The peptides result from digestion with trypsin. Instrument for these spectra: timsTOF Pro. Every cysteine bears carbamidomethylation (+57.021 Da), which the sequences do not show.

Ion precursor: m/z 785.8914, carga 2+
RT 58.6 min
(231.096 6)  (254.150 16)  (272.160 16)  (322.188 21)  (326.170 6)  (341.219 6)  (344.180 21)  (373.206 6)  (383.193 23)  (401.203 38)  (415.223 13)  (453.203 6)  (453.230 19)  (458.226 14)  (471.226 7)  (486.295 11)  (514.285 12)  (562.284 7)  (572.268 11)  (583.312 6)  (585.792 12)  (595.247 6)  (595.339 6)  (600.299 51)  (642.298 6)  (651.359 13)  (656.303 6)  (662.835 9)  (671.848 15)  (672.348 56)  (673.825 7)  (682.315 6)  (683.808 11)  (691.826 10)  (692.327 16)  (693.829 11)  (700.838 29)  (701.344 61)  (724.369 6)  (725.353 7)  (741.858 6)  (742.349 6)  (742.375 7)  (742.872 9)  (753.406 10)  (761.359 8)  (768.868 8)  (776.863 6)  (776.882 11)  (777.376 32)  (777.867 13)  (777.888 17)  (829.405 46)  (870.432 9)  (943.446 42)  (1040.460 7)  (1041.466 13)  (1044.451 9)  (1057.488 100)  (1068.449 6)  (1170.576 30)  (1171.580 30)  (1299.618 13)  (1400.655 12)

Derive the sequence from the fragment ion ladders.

In neutral form, the 2+ precursor at m/z 785.8914 has a mass of 1569.768 Da.

y ladder, starting at 19.018 for water plus a proton, read from the C-terminus:
y2 322.188: +303.170 = tentatively F + R, order unknown
y3 453.230: +131.042 = M
y4 600.299: +147.069 = F
y5 701.344: +101.045 = T
y6 829.405: +128.061 = Q
y7 943.446: +114.041 = N
y8 1057.488: +114.042 = N
y9 1170.576: +113.088 = L/I
y10 1299.618: +129.042 = E
y11 1400.655: +101.037 = T
Gap from the last y ion to MH+: 170.12 = tentatively A + V, or G + L/I, order unknown

Reading from the N-terminal end, the b series starts at a proton (1.007):
b 272.160: +271.153 = a stretch of undetermined residues
b 401.203: +129.043 = E
b 514.285: +113.082 = L/I
b 742.375: +228.090 = tentatively M + P, or N + N, order unknown
b 870.432: +128.057 = Q

So far the sequence reads [170.12 Da]TELNNQTFM[303.170 Da], with masses in place of the unread parts. L is written for L/I.

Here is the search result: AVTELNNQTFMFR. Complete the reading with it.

- AV: calculated 170.106, observed 170.12
- FR: calculated 303.170, observed 303.170
The peptide's calculated mass is 1569.761 Da.

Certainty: 99%
Assignments: 231.10: internal TE | 254.15: b3-H2O | 272.16: b3 | 322.19: y2 | 326.17: internal TEL-H2O | 344.18: internal TEL | 373.21: a4 | 383.19: b4-H2O | 401.20: b4 | 453.23: y3 | 458.23: internal TELN | 486.30: a5 | 514.29: b5 | 585.79: y9²⁺ | 600.30: y4 | 691.83: y11-H2O²⁺ | 692.33: y11-NH3²⁺ | 700.84: y11²⁺ | 701.34: y5 | 724.37: b7-H2O | 725.35: b7-NH3 | 741.86: y12-NH3²⁺ | 742.38: b7 | 776.88: prec-H2O²⁺ | 777.38: prec-NH3²⁺ | 829.41: y6 | 870.43: b8 | 943.45: y7 | 1040.46: y8-NH3 | 1057.49: y8 | 1170.58: y9 | 1171.58: y9 iso1 | 1299.62: y10 | 1400.66: y11